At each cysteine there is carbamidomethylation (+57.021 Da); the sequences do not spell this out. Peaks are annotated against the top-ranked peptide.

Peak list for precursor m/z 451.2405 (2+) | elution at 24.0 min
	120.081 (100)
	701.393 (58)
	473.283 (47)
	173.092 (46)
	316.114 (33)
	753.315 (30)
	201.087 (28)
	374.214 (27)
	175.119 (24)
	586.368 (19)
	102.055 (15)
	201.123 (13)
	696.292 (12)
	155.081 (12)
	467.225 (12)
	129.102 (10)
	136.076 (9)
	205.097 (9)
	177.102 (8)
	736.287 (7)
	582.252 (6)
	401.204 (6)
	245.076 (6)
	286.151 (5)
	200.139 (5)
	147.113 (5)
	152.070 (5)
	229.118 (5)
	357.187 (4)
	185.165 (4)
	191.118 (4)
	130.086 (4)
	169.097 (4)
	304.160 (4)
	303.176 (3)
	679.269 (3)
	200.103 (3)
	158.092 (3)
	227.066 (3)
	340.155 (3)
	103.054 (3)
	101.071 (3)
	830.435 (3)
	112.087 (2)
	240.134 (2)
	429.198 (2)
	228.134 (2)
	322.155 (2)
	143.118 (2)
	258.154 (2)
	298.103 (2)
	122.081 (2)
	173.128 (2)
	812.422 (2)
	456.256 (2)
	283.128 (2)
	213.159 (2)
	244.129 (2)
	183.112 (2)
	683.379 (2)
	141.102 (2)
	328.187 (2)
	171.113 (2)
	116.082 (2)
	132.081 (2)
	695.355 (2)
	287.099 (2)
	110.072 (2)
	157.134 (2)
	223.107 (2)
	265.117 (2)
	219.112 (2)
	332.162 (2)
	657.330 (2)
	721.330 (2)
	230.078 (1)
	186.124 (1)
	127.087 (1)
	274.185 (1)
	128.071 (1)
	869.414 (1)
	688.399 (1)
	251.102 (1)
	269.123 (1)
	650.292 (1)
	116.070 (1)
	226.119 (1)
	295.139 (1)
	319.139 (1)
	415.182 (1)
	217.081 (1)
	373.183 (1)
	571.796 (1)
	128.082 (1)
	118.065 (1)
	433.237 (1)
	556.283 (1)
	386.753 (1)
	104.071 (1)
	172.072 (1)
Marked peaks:
y1: 175.119
y2: 303.176
y3: 374.214
y4: 473.283
y5: 586.368
y6: 701.393
y7: 830.435
b2: 201.087
b3: 316.114
b4: 429.198
y1-NH3: 158.092
y2-NH3: 286.151
y3-NH3: 357.187
y4-NH3: 456.256
y6-H2O: 683.379
y7-H2O: 812.422
b3-H2O: 298.103
a2: 173.092
a4: 401.204
VA-CO internal: 143.118
VA internal: 171.113
IV-CO internal: 185.165
AQ internal: 200.103
DI-CO internal: 201.123
IV internal: 213.159
ED-CO internal: 217.081
ED-H2O internal: 227.066
DI internal: 229.118
ED internal: 245.076
DIV internal: 328.187
imm. Q: 101.071
imm. E: 102.055
imm. R-NH3: 112.087
Proposed sequence: AEDIVAQR, 99%
Theoretical neutral mass: 900.4665 Da; Mass error: -0.1 ppm; Explained intensity: 54%; Bond coverage: 7 of 7; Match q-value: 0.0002; Taxon: Marchantia polymorpha

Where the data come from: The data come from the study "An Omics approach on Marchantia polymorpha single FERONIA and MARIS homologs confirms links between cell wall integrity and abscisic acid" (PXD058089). Sample: Marchantia polymorpha. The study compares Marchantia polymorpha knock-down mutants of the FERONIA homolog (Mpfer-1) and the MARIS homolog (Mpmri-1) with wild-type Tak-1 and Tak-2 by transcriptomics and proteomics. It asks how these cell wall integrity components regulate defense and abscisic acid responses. Experimental condition: run type: fraction series; material: thallus with rhizoids; pooled conditions: Tak-1, Tak-2, Mpfer-1, Mpmri-1; extract: strong cation exchange fractionation; fraction: SCX fraction 6. The proteins underwent trypsin digestion. Spectra from Q Exactive Plus, fragmentation method HCD.